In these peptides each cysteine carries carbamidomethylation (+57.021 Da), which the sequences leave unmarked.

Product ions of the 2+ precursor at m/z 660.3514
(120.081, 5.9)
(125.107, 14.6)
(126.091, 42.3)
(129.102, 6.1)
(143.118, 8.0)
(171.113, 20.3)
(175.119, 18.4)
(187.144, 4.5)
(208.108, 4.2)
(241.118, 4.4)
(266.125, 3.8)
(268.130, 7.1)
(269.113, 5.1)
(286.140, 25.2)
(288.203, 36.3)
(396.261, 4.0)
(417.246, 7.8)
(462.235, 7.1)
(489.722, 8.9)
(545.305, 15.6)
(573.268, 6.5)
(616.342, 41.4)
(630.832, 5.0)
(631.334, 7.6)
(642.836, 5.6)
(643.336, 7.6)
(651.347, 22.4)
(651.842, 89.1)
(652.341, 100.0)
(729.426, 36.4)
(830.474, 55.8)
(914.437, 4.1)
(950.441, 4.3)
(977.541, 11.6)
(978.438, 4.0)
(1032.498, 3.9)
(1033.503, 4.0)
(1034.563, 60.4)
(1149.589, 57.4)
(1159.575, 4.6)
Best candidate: [+42.0106]-KDGFTLAQEIR
Confidence in the match: 90%
Modified residues: acetylation on the N-terminus
Formula: C58H94N16O19
Monoisotopic mass: 1318.6881 Da
Cleavages seen: 10 of 10
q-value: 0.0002
Precursor neutral mass: 1318.688 Da
Stretches of unproven order: none
Explained peaks:
| m/z | ion |
|---|---|
| 120.081 | immonium F |
| 143.118 | a1+ |
| 171.113 | b1+ |
| 175.119 | y1+ |
| 268.130 | b2-H2O+ |
| 269.113 | b2-NH3+ |
| 286.140 | b2+ |
| 288.203 | y2+ |
| 417.246 | y3+ |
| 545.305 | y4+ |
| 573.268 | b5-H2O+ |
| 616.342 | y5+ |
| 651.347 | prec-H2O++ |
| 651.842 | prec-NH3++ |
| 652.341 | prec-NH3++ M+1 |
| 729.426 | y6+ |
| 830.474 | y7+ |
| 977.541 | y8+ |
| 1032.498 | b9+ |
| 1033.503 | b9+ M+1 |
| 1034.563 | y9+ |
| 1149.589 | y10+ |

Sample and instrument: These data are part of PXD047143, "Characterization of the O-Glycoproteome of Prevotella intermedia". The analysed material came from Prevotella intermedia ATCC 25611 = DSM 20706. Digestion enzyme: trypsin. The peptide ions were fragmented by HCD; the mass spectrometer was Orbitrap Fusion Lumos.